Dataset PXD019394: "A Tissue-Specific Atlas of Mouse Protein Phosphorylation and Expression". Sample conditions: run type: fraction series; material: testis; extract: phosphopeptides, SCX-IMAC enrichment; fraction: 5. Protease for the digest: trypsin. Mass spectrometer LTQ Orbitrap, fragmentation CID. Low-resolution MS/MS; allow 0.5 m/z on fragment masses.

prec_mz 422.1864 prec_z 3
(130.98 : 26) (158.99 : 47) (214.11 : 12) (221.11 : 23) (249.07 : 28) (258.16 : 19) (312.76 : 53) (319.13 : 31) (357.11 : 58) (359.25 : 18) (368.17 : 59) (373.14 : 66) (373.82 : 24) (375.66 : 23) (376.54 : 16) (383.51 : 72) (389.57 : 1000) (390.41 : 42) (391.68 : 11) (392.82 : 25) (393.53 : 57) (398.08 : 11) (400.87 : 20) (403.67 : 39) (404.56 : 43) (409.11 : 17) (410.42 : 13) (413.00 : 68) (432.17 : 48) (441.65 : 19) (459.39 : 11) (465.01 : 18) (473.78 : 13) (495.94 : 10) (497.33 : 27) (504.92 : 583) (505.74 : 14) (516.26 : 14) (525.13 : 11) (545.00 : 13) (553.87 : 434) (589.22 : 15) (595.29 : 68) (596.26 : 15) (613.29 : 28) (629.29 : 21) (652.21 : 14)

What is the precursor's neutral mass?
Neutral mass: 1263.537 Da; formula: (m/z − 1.00728) × 3.

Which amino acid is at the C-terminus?
Arginine (R).

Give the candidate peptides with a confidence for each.
SAGS[Phospho]RLT[Phospho]LSGR
Confidence in the match: 99%

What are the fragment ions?
- prec-H3PO4+++, 389.57
- y9-H3PO4++, 504.92
- y9++, 553.87
- b7-H3PO4++, 368.17
- y4, 432.17
- b2, 158.99
- y3, 319.13
- y5, 613.29
- a2, 130.98
- y7-H3PO4++, 392.82
- b5-H3PO4++, 221.11

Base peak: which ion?
The ion at m/z 389.57 is prec-H3PO4+++, corresponding to the whole peptide after loss of phosphoric acid.